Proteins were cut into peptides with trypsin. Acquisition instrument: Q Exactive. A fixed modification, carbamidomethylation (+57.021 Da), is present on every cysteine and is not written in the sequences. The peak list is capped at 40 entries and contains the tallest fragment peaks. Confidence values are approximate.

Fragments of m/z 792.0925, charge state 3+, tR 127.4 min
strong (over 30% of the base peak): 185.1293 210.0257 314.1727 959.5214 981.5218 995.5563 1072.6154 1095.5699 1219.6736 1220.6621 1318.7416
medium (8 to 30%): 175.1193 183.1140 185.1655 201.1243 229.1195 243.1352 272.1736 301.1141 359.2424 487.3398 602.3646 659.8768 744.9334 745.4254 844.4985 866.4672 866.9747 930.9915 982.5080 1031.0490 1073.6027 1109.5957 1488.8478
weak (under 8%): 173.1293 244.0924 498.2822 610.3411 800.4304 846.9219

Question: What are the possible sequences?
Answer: ALEVTENEGIVFLDEIDKIAR
Est. probability: 0.90
Other candidates: nothing close

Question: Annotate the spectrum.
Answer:
ion	m/z
int(VT-CO)	173.1293
y1	175.1193
int(VT-H2O)	183.1140
b2	185.1293
int(VT)	201.1243
int(EV)	229.1195
int(LE)	243.1352
int(EN)	244.0924
int(NEG)	301.1141
b3	314.1727
y3	359.2424
y4	487.3398
y5	602.3646
y10 2+	610.3411
y11 2+	659.8768
y13 2+	744.9334
y7	844.4985
y15 2+	866.4672
y15 2+ M+1	866.9747
y16 2+	930.9915
y8	959.5214
y17 2+	981.5218
y18 2+	1031.0490
y9	1072.6154
y19 2+	1095.5699
y10	1219.6736
y11	1318.7416
y13	1488.8478

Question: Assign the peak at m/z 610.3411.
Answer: m/z 610.3411, ion y10 2+, the last 10 residues (FLDEIDKIAR), charge 2+.

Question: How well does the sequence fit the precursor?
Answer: The mass error is +5.4 ppm, as the calculated m/z is 792.0882.

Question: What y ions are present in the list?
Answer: y1, y3, y4, y5, y7, y8, y9, y10, y11, y13, y15, y16, y17, y18 and y19.

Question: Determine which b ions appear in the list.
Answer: b2 and b3.